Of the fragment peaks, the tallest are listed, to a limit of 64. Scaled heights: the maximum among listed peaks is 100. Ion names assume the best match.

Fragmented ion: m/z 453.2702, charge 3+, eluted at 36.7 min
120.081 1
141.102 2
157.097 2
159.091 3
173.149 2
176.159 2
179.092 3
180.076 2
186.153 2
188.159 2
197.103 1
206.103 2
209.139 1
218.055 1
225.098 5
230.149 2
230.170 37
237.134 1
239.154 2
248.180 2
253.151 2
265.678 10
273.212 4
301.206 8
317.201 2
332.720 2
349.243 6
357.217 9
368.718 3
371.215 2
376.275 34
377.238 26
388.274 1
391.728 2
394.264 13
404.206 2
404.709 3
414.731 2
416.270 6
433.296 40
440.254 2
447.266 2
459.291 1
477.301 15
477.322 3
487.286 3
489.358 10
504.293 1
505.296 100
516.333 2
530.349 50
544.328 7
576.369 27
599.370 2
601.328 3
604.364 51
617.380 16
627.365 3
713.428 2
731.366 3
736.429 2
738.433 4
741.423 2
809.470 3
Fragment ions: y(1) +K(tmt) (376.275); y(2) +G (433.296); y(3) +P (530.349); y(3)^2 (265.678); y(4) +S (617.380); b(1) +(tmt)-F (377.238); b(2) +Q (505.296); b(3) +V (604.364); b(4) +H (741.423); b(4)^2 (371.215); b(5)^2 +S (414.731); y(2)-NH3 (416.270); y(4)-H2O (599.370); y(5)-H2O (736.429); y(5)-H2O^2 (368.718); b(2)-H2O (487.286); a(1) (349.243); a(2) (477.301); a(3) (576.369); a(4) (713.428); prec-H2O^3 (447.266); HS-CO internal (197.103); VH-CO internal (209.139); HS internal (225.098); VH internal (237.134); immonium F (120.081); intact tag (230.170)
Possible sequences:
* (tmt)-FQVHSPGK(tmt) [firm]
Modifications: a TMT 6/10/11-plex tag on the N-terminus and a TMT 6/10/11-plex tag on K8; Chemical formula: C57[13C]8H102N14[15N]2O15; Calculated mass: 1356.7920 Da; Error: -2.3 ppm; From protein: Mevalonate kinase (Mvk, Q7K2V9); Residues: 4-11; Protein's organism: Drosophila melanogaster; Residues the ladder does not order: none

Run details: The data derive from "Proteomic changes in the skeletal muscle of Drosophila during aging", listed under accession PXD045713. The sample under study is from Drosophila melanogaster. Experimental condition: run type: fraction series; strain: w1118; material: thorax (skeletal muscle), male; mixed conditions: age 1 week and 8 weeks; fraction: 5. The protein sample was treated with trypsin for digestion. Acquisition: HCD on Orbitrap Fusion.